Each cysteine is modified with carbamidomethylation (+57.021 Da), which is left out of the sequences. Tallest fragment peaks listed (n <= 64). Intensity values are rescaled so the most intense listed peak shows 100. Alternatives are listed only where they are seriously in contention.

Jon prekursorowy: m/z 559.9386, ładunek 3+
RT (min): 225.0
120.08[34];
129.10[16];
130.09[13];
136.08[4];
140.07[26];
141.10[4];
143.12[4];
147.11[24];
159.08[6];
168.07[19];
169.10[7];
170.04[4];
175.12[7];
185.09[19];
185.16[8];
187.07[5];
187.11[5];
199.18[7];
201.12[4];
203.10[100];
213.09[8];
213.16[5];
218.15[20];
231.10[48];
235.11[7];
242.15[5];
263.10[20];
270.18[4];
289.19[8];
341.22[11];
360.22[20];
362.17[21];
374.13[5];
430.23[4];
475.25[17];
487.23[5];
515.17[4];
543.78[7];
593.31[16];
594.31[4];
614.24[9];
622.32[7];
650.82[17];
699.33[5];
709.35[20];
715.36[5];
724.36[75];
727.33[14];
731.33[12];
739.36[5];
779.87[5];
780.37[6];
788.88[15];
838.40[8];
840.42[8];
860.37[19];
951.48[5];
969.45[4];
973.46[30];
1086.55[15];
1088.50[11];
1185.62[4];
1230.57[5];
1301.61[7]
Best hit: TEFDVILESFDAAAK plus a sodium ion in place of a proton (+21.982 Da), site not determined
Probability correct: 90%
Observed mass: 1676.794 Da
Matched peaks: immonium F at 120.08 | y1-H2O at 129.10 | y1-NH3 at 130.09 | y1 at 147.11 | DA-CO internal at 159.08 | VI-CO internal at 185.16 | DA internal at 187.07 | y2-NH3 at 201.12 | a2 at 203.10 | b2-H2O at 213.09 | VI internal at 213.16 | y2 at 218.15 | b2 at 231.10 | SF internal at 235.11 | FD internal at 263.10 | y3 at 289.19 | y4 at 360.22 | FDV internal at 362.17 | y5 at 475.25 | y9++ at 487.23 | y10++ at 543.78 | y11++ at 593.31 | y6 at 622.32 | y12++ at 650.82 | y7 at 709.35 | y13-H2O++ at 715.36 | y13++ at 724.36 | y14-H2O++ at 779.87 | y14-NH3++ at 780.37 | y14++ at 788.88 | y8 at 860.37 | b8 at 969.45 | y9 at 973.46 | y10 at 1086.55 | y11 at 1185.62

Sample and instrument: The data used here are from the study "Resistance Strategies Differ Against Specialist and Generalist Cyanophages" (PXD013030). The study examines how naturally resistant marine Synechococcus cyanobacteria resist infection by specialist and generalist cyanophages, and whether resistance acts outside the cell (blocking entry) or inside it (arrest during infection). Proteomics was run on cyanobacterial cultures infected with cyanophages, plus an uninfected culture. Conditions of this sample: organism: Synechococcus; treatment: cyanophage infection. Proteins were proteolysed with trypsin. Instrument: Q Exactive; fragmentation: HCD.